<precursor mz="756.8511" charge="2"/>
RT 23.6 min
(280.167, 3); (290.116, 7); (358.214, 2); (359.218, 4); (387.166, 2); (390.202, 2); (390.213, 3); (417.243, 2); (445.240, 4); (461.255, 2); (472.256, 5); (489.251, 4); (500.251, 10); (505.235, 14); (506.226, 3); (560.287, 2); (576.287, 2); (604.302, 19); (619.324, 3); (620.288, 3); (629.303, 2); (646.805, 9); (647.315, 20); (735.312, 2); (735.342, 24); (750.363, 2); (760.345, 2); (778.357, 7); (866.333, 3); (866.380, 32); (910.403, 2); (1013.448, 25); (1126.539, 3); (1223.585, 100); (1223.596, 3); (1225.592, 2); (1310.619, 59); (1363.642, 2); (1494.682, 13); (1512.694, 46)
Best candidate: MASPLFMMVDSGAR
Certainty: 0.99
Modifications: none
Elemental formula: C64H105N17O19S3
Mass error: -3.9 ppm
Protein's organism: Akkermansia muciniphila
Neutral mass: 1511.688 Da
Fragment annotation: 1310.619 y12 | 1512.694 precursor | 866.380 y8 | 1013.448 y9 | 735.342 y7 | 647.315 b6 | 604.302 y6 | 505.235 y5 | 500.251 b5 | 646.805 y12-H2O²⁺ | 778.357 b7 | 290.116 b3 | 472.256 a5 | 445.240 int SPLF | 489.251 int PLFM | 619.324 a6 | 390.213 y4 | 1223.596 y11 | 1126.539 y10 | 620.288 int PLFMM | 629.303 b6-H2O | 387.166 b4 | 760.345 b7-H2O | 1363.642 y13-H2O | 750.363 a7

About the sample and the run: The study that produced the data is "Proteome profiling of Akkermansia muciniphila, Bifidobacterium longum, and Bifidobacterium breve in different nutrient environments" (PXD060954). Sample: Akkermansia muciniphila ATCC BAA-835. Conditions of this sample: strain: ATCC BAA-835; treatment: monoculture; medium: BHI base medium; material: cell pellet; time: 24 h. Digested with trypsin. Data were collected on timsTOF Pro.